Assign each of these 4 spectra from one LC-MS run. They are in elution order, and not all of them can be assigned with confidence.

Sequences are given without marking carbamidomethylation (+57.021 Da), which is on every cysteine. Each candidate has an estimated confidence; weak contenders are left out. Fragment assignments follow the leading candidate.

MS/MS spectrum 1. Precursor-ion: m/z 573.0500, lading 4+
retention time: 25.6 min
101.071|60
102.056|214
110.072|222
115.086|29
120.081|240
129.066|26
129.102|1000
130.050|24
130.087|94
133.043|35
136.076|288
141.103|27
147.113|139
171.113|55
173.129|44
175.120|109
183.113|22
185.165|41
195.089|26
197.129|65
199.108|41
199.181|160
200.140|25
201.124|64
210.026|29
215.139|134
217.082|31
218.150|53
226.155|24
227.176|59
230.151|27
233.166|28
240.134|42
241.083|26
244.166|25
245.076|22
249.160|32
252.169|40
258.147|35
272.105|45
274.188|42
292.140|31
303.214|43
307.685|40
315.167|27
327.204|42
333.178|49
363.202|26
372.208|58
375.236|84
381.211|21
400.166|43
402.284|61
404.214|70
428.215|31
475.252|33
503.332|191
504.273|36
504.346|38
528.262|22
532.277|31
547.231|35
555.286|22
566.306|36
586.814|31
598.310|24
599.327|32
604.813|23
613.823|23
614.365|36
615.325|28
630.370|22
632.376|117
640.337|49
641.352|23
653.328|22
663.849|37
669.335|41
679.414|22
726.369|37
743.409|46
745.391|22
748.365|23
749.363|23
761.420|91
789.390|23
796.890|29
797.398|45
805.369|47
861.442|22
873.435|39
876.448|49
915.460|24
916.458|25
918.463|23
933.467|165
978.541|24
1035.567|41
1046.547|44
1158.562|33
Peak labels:
- y1, 147.113
- y2, 303.214
- y3, 402.284
- y4, 503.332
- y4++, 252.169
- y5, 632.376
- y6, 761.420
- y6++, 381.211
- y7, 876.448
- y8, 933.467
- y9, 1046.547
- y1-H2O, 129.102
- y1-NH3, 130.087
- y5-H2O, 614.365
- y5-H2O++, 307.685
- y6-H2O, 743.409
- y6-H2O++, 372.208
- y8-H2O, 915.460
- b3-NH3++, 199.108
- b10-NH3++, 613.823
- a2, 258.147
- internal KPT, 327.204
- immonium Q, 101.071
- immonium E, 102.056
- immonium F, 120.081
- y8-H2O iso1, 916.458
Putative peptide: (+43.01)-ELKPTKPMQFLGDEETVRK
Chance of being right: 0.90
Other possibilities: n/a
Mods: carbamylation on the N-terminus; Precursor neutral mass: 2288.171 Da; Order taken from the database: E1-F10

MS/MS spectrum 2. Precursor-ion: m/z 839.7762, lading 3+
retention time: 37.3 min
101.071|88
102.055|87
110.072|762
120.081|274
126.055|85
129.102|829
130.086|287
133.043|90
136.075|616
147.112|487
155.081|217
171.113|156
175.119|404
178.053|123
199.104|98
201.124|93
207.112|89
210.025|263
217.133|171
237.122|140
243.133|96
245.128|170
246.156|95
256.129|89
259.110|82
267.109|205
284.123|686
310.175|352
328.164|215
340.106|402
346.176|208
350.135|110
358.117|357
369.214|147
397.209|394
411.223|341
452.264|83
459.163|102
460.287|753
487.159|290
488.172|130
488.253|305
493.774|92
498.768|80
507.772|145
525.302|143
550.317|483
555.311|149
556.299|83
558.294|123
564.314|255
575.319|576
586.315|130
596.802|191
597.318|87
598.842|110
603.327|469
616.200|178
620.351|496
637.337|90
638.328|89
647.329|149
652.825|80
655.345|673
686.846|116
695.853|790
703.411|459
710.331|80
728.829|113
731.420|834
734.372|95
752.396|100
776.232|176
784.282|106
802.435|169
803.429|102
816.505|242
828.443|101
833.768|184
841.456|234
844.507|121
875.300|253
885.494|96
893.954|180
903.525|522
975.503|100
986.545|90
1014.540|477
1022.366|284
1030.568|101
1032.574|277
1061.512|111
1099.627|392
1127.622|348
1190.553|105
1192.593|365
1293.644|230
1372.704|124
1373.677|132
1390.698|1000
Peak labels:
- y1, 175.119
- y2, 246.156
- y4, 460.287
- y5, 575.319
- y6, 703.411
- y8, 903.525
- y8++, 452.264
- y9, 1032.574
- y10, 1192.593
- y10++, 596.802
- y11, 1293.644
- y11++, 647.329
- y12, 1390.698
- y12++, 695.853
- y13++, 752.396
- y16++, 893.954
- b5, 603.327
- b6, 731.420
- b8, 885.494
- b9, 1014.540
- b9++, 507.772
- b10, 1127.622
- b10++, 564.314
- y5-NH3, 558.294
- y11-H2O++, 638.328
- y12-NH3, 1373.677
- y12-H2O++, 686.846
- b9-H2O++, 498.768
- b10-H2O++, 555.311
- b13-H2O++, 734.372
- a9, 986.545
- a10, 1099.627
- p-H2O+++, 833.768
- internal PG, 155.081
- internal GL, 171.113
- internal SL, 201.124
- internal EL, 243.133
- internal PGE, 284.123
- internal PGEL, 397.209
- immonium E, 102.055
- immonium C(cam), 133.043
- immonium Y, 136.075
Putative peptide: (+42.01)-RYAGLKPGELPTCESLKDTIAR
Chance of being right: 0.99
Other possibilities: n/a
Mods: acetylation on the N-terminus; Precursor neutral mass: 2516.307 Da; Order taken from the database: R1-L5, P7-G8, S15-L16, T19-I20

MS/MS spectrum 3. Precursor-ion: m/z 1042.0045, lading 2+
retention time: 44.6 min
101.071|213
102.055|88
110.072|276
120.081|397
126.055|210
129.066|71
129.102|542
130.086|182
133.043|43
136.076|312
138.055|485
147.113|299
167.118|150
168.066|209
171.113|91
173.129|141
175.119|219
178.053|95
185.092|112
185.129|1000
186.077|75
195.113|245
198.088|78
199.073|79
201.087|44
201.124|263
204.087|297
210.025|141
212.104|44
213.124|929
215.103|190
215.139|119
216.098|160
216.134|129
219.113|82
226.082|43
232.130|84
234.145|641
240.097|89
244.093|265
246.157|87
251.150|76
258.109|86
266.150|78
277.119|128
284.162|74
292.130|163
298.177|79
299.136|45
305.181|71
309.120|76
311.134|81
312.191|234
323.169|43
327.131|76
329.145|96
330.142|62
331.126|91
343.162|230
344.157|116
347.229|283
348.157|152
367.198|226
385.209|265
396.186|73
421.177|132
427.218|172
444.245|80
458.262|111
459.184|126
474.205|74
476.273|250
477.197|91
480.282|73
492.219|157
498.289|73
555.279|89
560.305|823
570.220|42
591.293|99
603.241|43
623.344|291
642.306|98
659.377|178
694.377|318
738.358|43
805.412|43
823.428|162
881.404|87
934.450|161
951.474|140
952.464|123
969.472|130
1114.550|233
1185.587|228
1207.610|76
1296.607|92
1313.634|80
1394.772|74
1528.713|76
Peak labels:
- y1, 147.113
- y2, 234.145
- y3, 347.229
- y4, 476.273
- y5, 623.344
- y6, 694.377
- y7, 823.428
- y8, 951.474
- y9, 1114.550
- y10, 1185.587
- y11, 1313.634
- y13, 1528.713
- b2, 213.124
- b3, 312.191
- b4, 427.218
- b5, 555.279
- b6, 642.306
- b9, 969.472
- y1-H2O, 129.102
- y1-NH3, 130.086
- y2-H2O, 216.134
- y4-H2O, 458.262
- y7-H2O, 805.412
- y8-NH3, 934.450
- y11-NH3, 1296.607
- b2-H2O, 195.113
- b8-NH3, 881.404
- a2, 185.129
- internal IS-CO, 173.129
- internal QS-H2O, 198.088
- internal EA, 201.087
- internal IS, 201.124
- internal VD, 215.103
- internal QS, 216.098
- internal AF, 219.113
- internal QE-H2O, 240.097
- internal DQ, 244.093
- internal QE, 258.109
- internal FE, 277.119
- internal YQ, 292.130
- internal QEA-H2O, 311.134
- internal QEA, 329.145
- internal DQS, 331.126
- internal VDQ, 343.162
- internal QSQ, 344.157
- internal EAF, 348.157
- internal DQSQ, 459.184
- internal EAFE, 477.197
- immonium Q, 101.071
- immonium E, 102.055
- immonium F, 120.081
- immonium Y, 136.076
Putative peptide: (+42.01)-GIVDQSQQAYQEAFEISK
Chance of being right: 0.99
Other possibilities: n/a
Mods: acetylation on the N-terminus; Precursor neutral mass: 2081.994 Da; Order taken from the database: G1-I2

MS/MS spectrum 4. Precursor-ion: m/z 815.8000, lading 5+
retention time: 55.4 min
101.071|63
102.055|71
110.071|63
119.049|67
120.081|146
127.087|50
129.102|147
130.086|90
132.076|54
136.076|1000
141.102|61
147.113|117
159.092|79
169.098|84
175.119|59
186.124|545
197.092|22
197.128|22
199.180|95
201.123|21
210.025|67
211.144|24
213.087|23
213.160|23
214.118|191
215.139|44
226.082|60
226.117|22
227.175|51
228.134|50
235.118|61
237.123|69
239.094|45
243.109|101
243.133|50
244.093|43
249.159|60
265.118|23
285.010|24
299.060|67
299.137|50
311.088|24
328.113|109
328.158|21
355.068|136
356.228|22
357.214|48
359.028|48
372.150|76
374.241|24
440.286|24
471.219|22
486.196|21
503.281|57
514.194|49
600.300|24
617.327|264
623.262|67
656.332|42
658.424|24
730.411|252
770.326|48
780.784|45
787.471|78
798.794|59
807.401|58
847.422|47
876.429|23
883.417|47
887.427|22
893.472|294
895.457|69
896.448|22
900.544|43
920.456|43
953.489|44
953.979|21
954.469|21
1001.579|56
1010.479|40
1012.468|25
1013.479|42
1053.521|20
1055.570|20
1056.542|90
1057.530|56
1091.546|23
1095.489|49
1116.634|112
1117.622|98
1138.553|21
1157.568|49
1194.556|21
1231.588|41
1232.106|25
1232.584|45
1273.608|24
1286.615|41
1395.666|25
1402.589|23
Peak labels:
- y1, 147.113
- y3, 374.241
- y4, 503.281
- y5, 617.327
- y6, 730.411
- y7, 893.472
- y8, 1056.542
- y9, 1157.568
- y10, 1286.615
- b2, 214.118
- b3, 328.158
- b6, 656.332
- b18++, 953.489
- y1-H2O, 129.102
- y1-NH3, 130.086
- y3-H2O, 356.228
- y3-NH3, 357.214
- y5-NH3, 600.300
- y7-NH3, 876.429
- b2-NH3, 197.092
- a2, 186.124
- internal LL-CO, 199.180
- internal SL, 201.123
- internal DP, 213.087
- internal LE-CO, 215.139
- internal NE-H2O, 226.082
- internal LL, 227.175
- internal LN, 228.134
- internal PH, 235.118
- internal TY-CO, 237.123
- internal NQ, 243.109
- internal LE, 243.133
- internal NE, 244.093
- internal TY, 265.118
- internal NEQ, 372.150
- internal NEQV, 471.219
- internal PHLCD, 623.262
- internal PHLCDF, 770.326
- immonium Q, 101.071
- immonium E, 102.055
- immonium H, 110.071
- immonium F, 120.081
- immonium Y, 136.076
Putative peptide: NVNQSLLELHALASDKGDPHLCDFLETYYLNEQVK as its M+1 isotope
Chance of being right: 0.65
Other possibilities: NVNQ(+0.98)SLLELHALASDKGDPHLCDFLETYYLNEQVK [0.20]; NVN(+0.98)QSLLELHALASDKGDPHLCDFLETYYLNEQVK [0.05]
Precursor neutral mass: 4073.964 Da (M+1 peak)

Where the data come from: Material from Homo sapiens was analysed. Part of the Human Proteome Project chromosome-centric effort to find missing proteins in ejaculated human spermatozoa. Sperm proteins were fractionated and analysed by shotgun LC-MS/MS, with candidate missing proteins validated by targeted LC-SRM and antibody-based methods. The sample: material: ejaculated spermatozoa. Digestion of the proteins employed trypsin. Which fragmentation method? HCD.